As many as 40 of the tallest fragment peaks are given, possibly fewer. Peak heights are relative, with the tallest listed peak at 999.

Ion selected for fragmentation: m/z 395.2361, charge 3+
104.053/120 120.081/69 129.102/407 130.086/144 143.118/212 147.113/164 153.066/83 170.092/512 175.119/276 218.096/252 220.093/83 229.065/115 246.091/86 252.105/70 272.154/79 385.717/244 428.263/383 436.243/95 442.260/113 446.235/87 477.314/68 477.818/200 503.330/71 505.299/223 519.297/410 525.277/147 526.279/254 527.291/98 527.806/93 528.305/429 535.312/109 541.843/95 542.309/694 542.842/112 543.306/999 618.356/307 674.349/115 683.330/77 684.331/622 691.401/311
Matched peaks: y(1)+ (147.113), b(5)+ (527.291), b(7)++ (385.717), b(8)++ (442.260), b(10)++ (519.297), y(1)-H2O+ (129.102), y(1)-NH3+ (130.086)
ID: LRDAASRLPGK
Confidence: highly likely
Runners-up: n/a
Formula: C50H90N18O15 | Calculated mass: 1182.6833 Da | Mass error: +2.7 ppm | Matched intensity: 18% | Bonds covered: 4 of 10 | From protein: Uracil-DNA glycosylase superfamily (Amuc_0211, B2UMA6) | Position in protein: 198-208 | Species: Akkermansia muciniphila | Neutral mass: 1182.686 Da | Order not shown by the fragments: L1-A5, S6-R7, P9-G10

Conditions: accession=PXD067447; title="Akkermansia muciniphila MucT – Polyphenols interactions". The sample was taken from Akkermansia muciniphila ATCC BAA-835. Sample conditions: strain: MucT (ATCC BAA-835); material: cells; medium: basal medium; treatment: vehicle control; time: 12 h. For digestion, trypsin was used. Instrument = Orbitrap Exploris 480; fragmentation = HCD.